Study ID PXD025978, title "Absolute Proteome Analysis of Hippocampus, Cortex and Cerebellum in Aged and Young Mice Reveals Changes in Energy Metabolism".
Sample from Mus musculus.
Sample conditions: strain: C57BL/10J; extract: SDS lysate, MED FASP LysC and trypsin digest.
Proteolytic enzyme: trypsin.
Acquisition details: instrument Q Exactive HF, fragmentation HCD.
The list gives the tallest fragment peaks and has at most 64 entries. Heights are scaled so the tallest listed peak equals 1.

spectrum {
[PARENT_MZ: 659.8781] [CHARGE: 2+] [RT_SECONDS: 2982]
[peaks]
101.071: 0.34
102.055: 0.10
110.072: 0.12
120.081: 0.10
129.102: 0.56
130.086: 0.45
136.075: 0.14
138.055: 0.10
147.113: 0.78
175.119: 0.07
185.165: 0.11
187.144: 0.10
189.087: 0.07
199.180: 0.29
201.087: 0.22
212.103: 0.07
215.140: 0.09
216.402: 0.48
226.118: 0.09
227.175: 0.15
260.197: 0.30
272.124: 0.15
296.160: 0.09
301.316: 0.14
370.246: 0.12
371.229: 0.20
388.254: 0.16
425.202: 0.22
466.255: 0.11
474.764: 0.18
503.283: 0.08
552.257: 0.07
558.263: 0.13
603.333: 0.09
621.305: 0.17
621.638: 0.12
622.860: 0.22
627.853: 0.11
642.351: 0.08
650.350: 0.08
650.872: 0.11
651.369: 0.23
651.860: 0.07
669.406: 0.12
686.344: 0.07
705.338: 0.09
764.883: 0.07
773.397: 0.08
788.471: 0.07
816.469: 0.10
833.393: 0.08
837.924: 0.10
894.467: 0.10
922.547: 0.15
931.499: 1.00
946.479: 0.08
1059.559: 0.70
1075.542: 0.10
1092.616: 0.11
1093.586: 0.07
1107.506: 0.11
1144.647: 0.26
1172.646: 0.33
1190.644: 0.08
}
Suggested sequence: ILSRAQFDQLK
ID confidence: high
Mods: none | Elemental formula: C59H99N17O17 | Error: +0.9 ppm | Share of listed intensity explained: 58% | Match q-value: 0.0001 | Protein's organism: Mus musculus | Measured neutral mass: 1317.742 Da | Order not fixed by the main ion series: S3-Q6
Annotated peaks: {"101.071": "immonium Q", "120.081": "immonium F", "129.102": "y1-H2O", "130.086": "y1-NH3", "147.113": "y1", "199.180": "a2", "227.175": "b2", "260.197": "y2", "370.246": "y3-H2O", "371.229": "y3-NH3", "388.254": "y3", "466.255": "b8++", "503.283": "y4", "603.333": "y10++", "650.350": "y5", "650.872": "parent-H2O++", "651.369": "parent-NH3++", "669.406": "b6", "816.469": "b7", "931.499": "b8", "1059.559": "b9", "1075.542": "y9-NH3", "1144.647": "a10", "1172.646": "b10"}